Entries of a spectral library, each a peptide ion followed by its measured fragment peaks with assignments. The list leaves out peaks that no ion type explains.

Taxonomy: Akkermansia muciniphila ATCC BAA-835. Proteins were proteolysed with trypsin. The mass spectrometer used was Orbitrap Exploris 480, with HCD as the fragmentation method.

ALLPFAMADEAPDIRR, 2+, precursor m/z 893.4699
	{1488.723, 162} "y13"
	{1471.705, 90} "y13-NH3"
	{1173.567, 84} "y10"
	{1059.531, 94} "b10"
	{1042.541, 111} "y9"
	{1025.517, 93} "y9-NH3"
	{971.499, 89} "y8"
	{930.474, 91} "b9"
	{884.954, 133} "parent-NH3^2+"
	{884.468, 165} "parent-H2O^2+"
	{856.464, 368} "y7"
	{838.453, 81} "y7-H2O"
	{801.412, 267} "y14^2+"
	{744.867, 1000} "y13^2+"
	{736.353, 202} "y13-NH3^2+"
	{727.422, 135} "y6"
	{656.391, 77} "y5"
	{639.360, 77} "y5-NH3"
	{633.266, 184} "int(PFAMAD)"
	{613.372, 162} "b6"
	{444.305, 365} "y3"
	{316.167, 119} "int(PFA)"
	{185.128, 244} "b2"
	{175.119, 384} "y1"
	{169.097, 97} "int(AP)"
	{157.133, 122} "a2"
	{120.081, 155} "F immonium"
Chance of being right: 0.99

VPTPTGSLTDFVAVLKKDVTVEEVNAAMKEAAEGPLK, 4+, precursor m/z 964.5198
	{1329.671, 137} "y13"
	{1320.706, 97} "b25^2+"
	{1286.670, 101} "b13"
	{1235.655, 103} "y23^2+"
	{1220.649, 510} "y35^3+ isotope"
	{1220.305, 183} "y35^3+"
	{1215.627, 164} "b12"
	{1186.628, 643} "y34^3+"
	{1179.122, 110} "y22^2+"
	{1154.277, 114} "y33^3+"
	{1144.605, 163} "y11"
	{1120.596, 163} "y32^3+"
	{1115.077, 252} "y21^2+"
	{1101.585, 115} "y31^3+"
	{1073.552, 185} "y10"
	{969.498, 108} "b10"
	{960.514, 338} "parent-NH3^4+ isotope"
	{960.265, 179} "parent-NH3^4+"
	{942.527, 166} "y9"
	{940.252, 283} "y36^4+ 2nd isotope"
	{940.001, 235} "y36^4+ isotope"
	{939.752, 134} "y36^4+"
	{915.992, 302} "y35^4+ 2nd isotope"
	{915.743, 319} "y35^4+ isotope"
	{915.488, 137} "y35^4+"
	{890.727, 816} "y34^4+ 2nd isotope"
	{890.476, 1000} "y34^4+ isotope"
	{890.229, 366} "y34^4+"
	{814.430, 172} "y8"
	{714.873, 110} "y14^2+"
	{685.386, 99} "y7"
	{608.320, 108} "y12^2+"
	{414.271, 216} "y4"
	{298.176, 322} "b3"
	{197.128, 315} "b2"
	{169.133, 252} "a2"
	{129.102, 452} "y1-H2O"
	{120.081, 266} "F immonium"
Chance of being right: 0.99